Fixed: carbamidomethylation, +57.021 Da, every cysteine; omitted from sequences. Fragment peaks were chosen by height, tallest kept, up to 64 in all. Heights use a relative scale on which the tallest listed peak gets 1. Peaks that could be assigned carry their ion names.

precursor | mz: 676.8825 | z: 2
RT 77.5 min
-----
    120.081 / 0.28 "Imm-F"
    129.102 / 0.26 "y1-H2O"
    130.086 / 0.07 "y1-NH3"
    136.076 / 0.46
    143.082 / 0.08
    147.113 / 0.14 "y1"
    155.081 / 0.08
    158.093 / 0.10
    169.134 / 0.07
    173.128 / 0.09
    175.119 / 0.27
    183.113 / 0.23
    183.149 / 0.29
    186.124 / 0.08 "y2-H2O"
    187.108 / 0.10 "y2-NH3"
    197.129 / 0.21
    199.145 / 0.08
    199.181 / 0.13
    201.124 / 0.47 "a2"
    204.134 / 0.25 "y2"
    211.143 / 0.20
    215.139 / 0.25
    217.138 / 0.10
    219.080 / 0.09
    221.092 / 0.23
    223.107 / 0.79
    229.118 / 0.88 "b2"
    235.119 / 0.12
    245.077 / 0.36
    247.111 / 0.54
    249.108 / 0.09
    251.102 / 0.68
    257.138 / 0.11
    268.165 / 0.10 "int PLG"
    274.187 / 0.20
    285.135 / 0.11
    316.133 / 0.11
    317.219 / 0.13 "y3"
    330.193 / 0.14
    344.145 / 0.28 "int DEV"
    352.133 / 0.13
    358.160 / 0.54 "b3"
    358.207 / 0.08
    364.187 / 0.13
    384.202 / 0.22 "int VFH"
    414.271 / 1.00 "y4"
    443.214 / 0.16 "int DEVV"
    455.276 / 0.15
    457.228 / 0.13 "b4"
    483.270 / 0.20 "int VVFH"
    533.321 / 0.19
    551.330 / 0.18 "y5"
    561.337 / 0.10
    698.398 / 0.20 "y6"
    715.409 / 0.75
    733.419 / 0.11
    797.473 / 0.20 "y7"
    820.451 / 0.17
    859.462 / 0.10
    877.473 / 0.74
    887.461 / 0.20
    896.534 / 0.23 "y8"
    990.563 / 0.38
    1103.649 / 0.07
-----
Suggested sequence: IDEVVVFHPLGK
Assignment confidence: 99%
Mods: none
Chemical formula: C64H101N15O17
Monoisotopic mass: 1351.7500 Da
Error: +0.3 ppm
Cleavages seen: 10 of 11
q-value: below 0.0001
Protein: Chaperone protein ClpB (clpB, B4EUX6)
Location: 757-768
Observed mass: 1351.750 Da

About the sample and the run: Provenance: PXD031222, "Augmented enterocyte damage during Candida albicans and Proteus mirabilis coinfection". Species in the dataset: Candida albicans and Proteus mirabilis HI4320. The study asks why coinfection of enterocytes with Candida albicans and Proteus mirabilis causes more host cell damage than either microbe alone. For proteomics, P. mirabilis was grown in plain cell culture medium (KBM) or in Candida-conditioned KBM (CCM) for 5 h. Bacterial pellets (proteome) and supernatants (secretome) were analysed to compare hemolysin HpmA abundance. Recorded for this sample: strain: HI4320; medium: KBM cell culture medium; treatment: none (unconditioned medium); time: 5 h. The digestion used trypsin. The instrument in this experiment was Q Exactive HF.